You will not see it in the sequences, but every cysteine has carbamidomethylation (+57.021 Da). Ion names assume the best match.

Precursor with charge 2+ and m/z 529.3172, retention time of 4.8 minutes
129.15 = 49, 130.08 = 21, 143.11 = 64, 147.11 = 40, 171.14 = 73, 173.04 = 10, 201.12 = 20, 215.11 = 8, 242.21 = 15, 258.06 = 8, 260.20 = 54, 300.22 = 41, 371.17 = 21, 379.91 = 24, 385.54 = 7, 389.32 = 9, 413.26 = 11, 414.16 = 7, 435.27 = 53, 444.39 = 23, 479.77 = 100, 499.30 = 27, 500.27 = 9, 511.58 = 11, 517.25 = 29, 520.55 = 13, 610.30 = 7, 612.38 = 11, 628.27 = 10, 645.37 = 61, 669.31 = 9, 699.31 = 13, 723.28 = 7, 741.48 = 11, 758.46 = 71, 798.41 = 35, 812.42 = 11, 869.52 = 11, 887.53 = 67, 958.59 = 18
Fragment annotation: y1 +K = 147.11; y2 +L = 260.20; y3 +E = 389.32; y4 +Q = 517.25; y5 +K = 645.37; y6 +L = 758.46; y6^2 = 379.91; y7 +E = 887.53; y7^2 = 444.39; y8 +A = 958.59; y8^2 = 479.77; b2 +VA = 171.14; b3 +E = 300.22; b4 +L = 413.26; b6 +KQ = 669.31; b7 +E = 798.41; y1-18 = 129.15; y2-18 = 242.21; y4-18 = 499.30; y5-17 = 628.27; y6-17 = 741.48; y7-18 = 869.52; a2 = 143.11; prec-18^2 = 520.55
Best candidate: VAELKQELK
Confidence: 99%
Formula: C47H84N12O15; Monoisotopic mass: 1056.6179 Da; Bond coverage: 8 of 8; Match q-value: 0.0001; Precursor neutral mass: 1056.620 Da; Order not fixed by the main ion series: none

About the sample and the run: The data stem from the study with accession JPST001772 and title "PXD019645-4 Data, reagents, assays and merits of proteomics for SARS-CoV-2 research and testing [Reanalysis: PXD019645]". Protease for the digest: trypsin. Mass spectrometer used: Orbitrap Fusion Lumos. Fragment m/z values are accurate only to about 0.5.